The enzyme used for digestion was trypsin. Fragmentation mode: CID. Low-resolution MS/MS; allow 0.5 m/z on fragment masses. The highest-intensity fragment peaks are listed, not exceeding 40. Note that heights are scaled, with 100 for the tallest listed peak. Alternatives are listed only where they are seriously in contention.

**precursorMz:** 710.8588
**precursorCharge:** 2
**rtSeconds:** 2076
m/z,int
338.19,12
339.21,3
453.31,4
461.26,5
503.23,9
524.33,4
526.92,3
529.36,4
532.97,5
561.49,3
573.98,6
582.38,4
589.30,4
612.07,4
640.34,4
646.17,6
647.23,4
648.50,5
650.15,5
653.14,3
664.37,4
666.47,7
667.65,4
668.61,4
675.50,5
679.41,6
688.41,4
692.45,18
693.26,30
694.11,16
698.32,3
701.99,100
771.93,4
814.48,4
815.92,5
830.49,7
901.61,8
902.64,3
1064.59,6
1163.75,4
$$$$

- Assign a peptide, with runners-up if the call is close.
  QEVYAQIQAENK
Estimated confidence: 0.99

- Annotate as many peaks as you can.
  y(4)	461.26
b(4)-NH3	503.23
y(9)²⁺	532.97
y(10)²⁺	582.38
y(5)	589.30
precursor-H2O²⁺	701.99
b(7)-H2O	814.48
y(7)	830.49
y(8)	901.61
y(8) isotope	902.64
y(9)	1064.59
y(10)	1163.75

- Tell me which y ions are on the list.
  y4, y5, y7, y8, y9 and y10.